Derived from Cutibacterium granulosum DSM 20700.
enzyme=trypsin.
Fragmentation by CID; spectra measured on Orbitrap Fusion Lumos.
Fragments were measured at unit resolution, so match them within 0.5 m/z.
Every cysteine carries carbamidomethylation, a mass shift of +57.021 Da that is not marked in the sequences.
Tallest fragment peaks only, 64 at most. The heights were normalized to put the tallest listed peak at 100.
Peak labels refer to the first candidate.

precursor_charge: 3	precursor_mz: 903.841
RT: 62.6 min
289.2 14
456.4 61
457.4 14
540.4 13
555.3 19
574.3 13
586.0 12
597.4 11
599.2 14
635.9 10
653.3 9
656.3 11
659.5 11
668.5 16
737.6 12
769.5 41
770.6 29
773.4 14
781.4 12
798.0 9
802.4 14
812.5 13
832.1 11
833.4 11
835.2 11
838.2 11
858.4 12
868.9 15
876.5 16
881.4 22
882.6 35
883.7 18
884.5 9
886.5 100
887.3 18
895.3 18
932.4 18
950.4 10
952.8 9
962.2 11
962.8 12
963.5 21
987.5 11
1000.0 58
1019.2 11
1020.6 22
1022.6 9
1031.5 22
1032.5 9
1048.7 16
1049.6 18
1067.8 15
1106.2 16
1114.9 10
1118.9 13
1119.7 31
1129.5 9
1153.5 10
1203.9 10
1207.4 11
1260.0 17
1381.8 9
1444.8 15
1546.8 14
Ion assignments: 456.4 [y4], 555.3 [y5 +V], 668.5 [y6 +L], 769.5 [y7 +T], 882.6 [y8 +L], 574.3 [y11++ +AGH], 1048.7 [y21++], 1106.2 [y22++ +D], 833.4 [b8-NH3], 932.4 [b9-NH3], 1031.5 [b10-NH3], 962.2 [b20-H2O++], 457.4 [y4 13C], 883.7 [y8 13C], 1032.5 [b10-NH3 13C]
Possible sequences:
1. QAVEADVHVVGVSSLAAGHLTLVPALR [90%]
Modifications: none
Theoretical neutral mass: 2708.4973 Da
Explained intensity: 29%
Bonds covered: 8 of 26
Protein match: methylmalonyl-CoA mutase (H641_07687, U1GFN7)
Organism: Cutibacterium granulosum
Stretches of unproven order: Q1-A5, V7-A16, A17-H19, P24-R27